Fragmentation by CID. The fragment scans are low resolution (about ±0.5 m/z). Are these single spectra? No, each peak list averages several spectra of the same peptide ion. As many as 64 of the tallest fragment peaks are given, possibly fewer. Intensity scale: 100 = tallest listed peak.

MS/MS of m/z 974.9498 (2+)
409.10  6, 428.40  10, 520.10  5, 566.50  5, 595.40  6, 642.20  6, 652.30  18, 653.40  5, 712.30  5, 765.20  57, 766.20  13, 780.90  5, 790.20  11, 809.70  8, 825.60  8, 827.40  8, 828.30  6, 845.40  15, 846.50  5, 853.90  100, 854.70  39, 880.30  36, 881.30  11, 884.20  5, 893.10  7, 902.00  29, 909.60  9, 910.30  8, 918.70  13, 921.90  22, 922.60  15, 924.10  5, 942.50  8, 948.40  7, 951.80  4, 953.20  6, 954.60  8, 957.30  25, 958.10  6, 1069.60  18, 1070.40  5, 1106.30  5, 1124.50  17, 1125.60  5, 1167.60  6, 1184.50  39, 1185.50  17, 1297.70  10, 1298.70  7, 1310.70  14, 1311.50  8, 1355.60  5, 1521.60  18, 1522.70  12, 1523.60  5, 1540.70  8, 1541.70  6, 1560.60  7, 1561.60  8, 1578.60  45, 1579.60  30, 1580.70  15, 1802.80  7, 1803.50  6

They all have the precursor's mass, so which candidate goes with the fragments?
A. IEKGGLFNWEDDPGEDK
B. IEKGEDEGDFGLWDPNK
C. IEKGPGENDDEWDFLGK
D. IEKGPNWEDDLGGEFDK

D, which is IEKGPNWEDDLGGEFDK. Count the b and y ions that match: 8 for A, 8 for B, 12 for C and 21 for D.

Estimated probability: 99%
Assigned peaks: 409.10 [y3]; 595.40 [y5]; 652.30 [y6]; 765.20 [y7]; 880.30 [y8]; 1124.50 [y10]; 1310.70 [y11]; 1521.60 [y13]; 1578.60 [y14]; 790.20 [y14^2]; 853.90 [y15^2]; 918.70 [y16^2]; 428.40 [b4]; 825.60 [b7]; 954.60 [b8]; 1069.60 [b9]; 1184.50 [b10]; 1297.70 [b11]; 1540.70 [b14]; 1802.80 [b16]; 902.00 [b16^2]; 520.10 [y4-H2O]; 1560.60 [y14-H2O]; 1561.60 [y14-NH3]; 780.90 [y14-H2O^2]; 909.60 [y16-H2O^2]; 1167.60 [b10-NH3]; 653.40 [y6+i]; 766.20 [y7+i]; 881.30 [y8+i]; 1070.40 [b9+i]; 1125.60 [y10+i]; 1185.50 [b10+i]; 1298.70 [b11+i]; 1311.50 [y11+i]; 1541.70 [b14+i]; 1579.60 [y14+i]